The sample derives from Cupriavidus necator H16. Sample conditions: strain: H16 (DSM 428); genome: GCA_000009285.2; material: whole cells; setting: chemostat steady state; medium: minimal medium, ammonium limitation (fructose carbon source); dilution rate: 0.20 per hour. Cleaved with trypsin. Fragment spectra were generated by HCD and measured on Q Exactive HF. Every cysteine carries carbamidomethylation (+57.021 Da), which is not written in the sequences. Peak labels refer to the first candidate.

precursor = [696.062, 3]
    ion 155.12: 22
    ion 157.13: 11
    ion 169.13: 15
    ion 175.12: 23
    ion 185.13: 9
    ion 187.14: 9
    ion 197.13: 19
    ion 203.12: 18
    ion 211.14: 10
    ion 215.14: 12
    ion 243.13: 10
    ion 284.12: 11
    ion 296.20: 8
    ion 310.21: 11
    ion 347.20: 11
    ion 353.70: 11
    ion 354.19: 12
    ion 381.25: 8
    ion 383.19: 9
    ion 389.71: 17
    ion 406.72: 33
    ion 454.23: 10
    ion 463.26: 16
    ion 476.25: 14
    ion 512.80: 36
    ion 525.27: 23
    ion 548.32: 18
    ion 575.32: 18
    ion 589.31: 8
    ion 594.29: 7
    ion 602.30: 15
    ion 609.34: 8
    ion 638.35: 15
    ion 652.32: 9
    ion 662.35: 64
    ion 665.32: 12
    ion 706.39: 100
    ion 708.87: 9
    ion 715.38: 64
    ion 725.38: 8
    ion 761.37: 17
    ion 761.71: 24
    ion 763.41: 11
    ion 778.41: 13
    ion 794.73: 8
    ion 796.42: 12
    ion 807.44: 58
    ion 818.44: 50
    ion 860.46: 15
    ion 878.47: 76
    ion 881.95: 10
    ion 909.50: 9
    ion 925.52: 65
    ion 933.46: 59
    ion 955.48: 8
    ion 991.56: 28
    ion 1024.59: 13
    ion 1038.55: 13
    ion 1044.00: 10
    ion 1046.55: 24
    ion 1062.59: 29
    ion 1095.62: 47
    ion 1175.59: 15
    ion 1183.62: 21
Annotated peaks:
- 157.13: internal AI-CO
- 175.12: y1
- 185.13: internal AI
- 211.14: internal LP
- 310.21: internal VLP
- 353.70: y6(2+)
- 381.25: internal PLVA
- 406.72: b7(2+)
- 463.26: b8(2+)
- 512.80: b9(2+)
- 548.32: b10(2+)
- 602.30: b5
- 609.34: y5
- 706.39: y6
- 715.38: b6
- 807.44: y7
- 860.46: y8-H2O
- 878.47: y8
- 925.52: b8
- 991.56: y9
- 1024.59: b9
- 1062.59: y10
- 1095.62: b10
Rank 1: KCDVVLPLVAIATPATYVR
Estimated confidence: 0.99
Elemental formula: C95H160N24O26S; Calculated mass: 2085.1656 Da; Matched intensity: 51%; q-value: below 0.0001; Precursor neutral mass: 2085.164 Da; Residues the ladder does not order: K1-V5, A15-V18